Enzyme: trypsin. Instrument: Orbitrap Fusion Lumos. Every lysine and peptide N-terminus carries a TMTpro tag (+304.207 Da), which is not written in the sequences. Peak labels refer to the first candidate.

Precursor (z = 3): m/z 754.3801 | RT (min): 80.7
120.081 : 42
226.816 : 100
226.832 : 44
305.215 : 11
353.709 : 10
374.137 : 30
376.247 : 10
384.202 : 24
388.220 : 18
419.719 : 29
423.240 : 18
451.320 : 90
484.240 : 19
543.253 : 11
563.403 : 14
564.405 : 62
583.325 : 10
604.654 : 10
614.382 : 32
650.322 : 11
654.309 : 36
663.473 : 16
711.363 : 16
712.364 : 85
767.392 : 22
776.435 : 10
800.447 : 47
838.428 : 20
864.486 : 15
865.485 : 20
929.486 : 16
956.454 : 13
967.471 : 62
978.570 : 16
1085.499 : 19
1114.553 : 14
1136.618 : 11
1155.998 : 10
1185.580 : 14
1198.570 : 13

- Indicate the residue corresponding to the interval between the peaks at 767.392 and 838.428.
  A difference of 71.036 is observed; it matches alanine (A), residue mass 71.037.

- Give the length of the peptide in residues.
  The peptide has 14 residues.

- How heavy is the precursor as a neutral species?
  Taking the proton mass 1.00728 off the m/z and then multiplying by 3 gives 2260.118 Da.

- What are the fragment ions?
  120.08 -> imm. F; 305.22 -> tag ion; 451.32 -> y1; 614.38 -> y2; 654.31 -> b3; 767.39 -> b4; 800.45 -> y4; 838.43 -> b5; 929.49 -> y5; 967.47 -> b6; 1185.58 -> b8

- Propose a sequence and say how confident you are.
  * SM(ox)DLAEFAFEGEYK 0.99
Probably mixed in: MFEPM(ox)ELTNDAVIK, 3+, precursor 754.74. Ions: 564.41 -> y2; 583.33 -> b2; 663.47 -> y3; 712.36 -> b3; 956.45 -> b5; 1085.50 -> b6